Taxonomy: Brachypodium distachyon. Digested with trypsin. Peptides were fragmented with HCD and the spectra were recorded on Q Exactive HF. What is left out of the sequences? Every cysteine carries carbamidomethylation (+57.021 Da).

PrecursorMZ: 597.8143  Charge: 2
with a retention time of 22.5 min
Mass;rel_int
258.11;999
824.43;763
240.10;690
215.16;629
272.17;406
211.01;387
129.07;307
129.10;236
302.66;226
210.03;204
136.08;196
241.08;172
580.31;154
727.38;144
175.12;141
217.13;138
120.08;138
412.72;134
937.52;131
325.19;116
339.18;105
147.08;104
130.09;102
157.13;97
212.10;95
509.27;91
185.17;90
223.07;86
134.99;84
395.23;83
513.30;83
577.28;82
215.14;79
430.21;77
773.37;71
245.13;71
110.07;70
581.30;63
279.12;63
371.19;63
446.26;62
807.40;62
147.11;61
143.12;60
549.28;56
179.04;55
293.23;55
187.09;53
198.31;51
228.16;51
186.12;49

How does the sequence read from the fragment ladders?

The precursor ion at m/z 597.8143 carries charge 2+, so its neutral mass is 1193.614 Da.

y series, read from the C-terminus, beginning at water plus a proton (19.018):
y1 147.11: +128.09 = K
y3 395.23: +248.12 = a gap, perhaps F + T
y4 509.27: +114.04 = N
y5 580.31: +71.04 = A
y6 727.38: +147.07 = F
y7 824.43: +97.05 = P
y8 937.52: +113.09 = L/I
Intact peptide (MH+) less the final y ion: 257.10 = a gap, perhaps A + W, or C(+57.02) + P, or E + Q

The b ions, taken from the N-terminus, build up from a proton (1.007):
b2 258.11: +257.10 = a gap, perhaps A + W, or C(+57.02) + P, or E + Q
b3 371.19: +113.08 = L/I

So far the sequence reads <gap 257.10>LPFAN<gap 248.12>K, with masses in place of the unread parts. Any L could be I.

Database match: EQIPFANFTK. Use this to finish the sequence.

EQ weighs 257.101, for the gap of 257.10.
FT weighs 248.116, for the gap of 248.12.
Its calculated mass is 1193.608 Da, and the precursor gives 1193.614.

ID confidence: 99%
Assignments:
imm(F)	120.08
y1-H2O	129.10
y1-NH3	130.09
y1	147.11
int(PF-CO)	217.13
b2-H2O	240.10
b2-NH3	241.08
int(PF)	245.13
b2	258.11
b3	371.19
y3	395.23
y7++	412.72
int(PFAN)	430.21
y4	509.27
int(PFANF)	577.28
y5	580.31
y6	727.38
y7-NH3	807.40
y7	824.43
y8	937.52